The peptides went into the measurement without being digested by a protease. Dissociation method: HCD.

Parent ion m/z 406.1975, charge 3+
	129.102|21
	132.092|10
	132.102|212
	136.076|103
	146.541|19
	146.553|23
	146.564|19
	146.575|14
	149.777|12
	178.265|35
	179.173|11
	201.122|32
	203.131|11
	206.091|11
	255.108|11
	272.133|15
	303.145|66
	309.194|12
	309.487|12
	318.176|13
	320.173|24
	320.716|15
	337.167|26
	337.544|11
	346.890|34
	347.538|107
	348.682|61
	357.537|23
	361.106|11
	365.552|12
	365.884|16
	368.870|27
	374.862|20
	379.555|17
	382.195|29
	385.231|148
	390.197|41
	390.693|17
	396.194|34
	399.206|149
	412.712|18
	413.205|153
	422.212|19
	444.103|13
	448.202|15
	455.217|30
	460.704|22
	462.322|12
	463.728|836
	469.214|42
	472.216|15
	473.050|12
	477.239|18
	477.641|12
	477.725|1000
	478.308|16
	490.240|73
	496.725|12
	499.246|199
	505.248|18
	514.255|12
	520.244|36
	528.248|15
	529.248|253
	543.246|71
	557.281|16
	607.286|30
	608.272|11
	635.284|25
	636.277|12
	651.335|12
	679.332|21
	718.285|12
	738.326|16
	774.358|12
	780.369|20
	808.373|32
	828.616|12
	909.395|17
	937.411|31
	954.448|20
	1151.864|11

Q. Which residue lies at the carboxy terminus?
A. Leucine or isoleucine, written L/I.

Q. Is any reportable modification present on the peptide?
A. No, there is none to report.

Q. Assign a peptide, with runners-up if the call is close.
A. YRYGREEML, probability 0.98

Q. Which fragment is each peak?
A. y1 (132.102), b2 (320.173), b5 2+ (348.682), b6 2+ (413.205), b7 (954.448), b7 2+ (477.725), b8 2+ (543.246), b2-NH3 (303.145), b5-NH3 (679.332), b6-NH3 (808.373), b7-NH3 (937.411), b7-NH3 2+ (469.214), internal-GREE (472.216), immonium Y (136.076)

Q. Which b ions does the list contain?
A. b2, b5, b6, b7 and b8.

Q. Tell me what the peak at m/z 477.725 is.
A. The signal at m/z 477.725 is annotated b7 2+: the first 7 residues (YRYGREE), charge 2+.

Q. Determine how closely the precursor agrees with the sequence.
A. Theory gives m/z 406.1975; the error is then 0.0 ppm.

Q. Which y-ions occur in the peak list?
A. y1.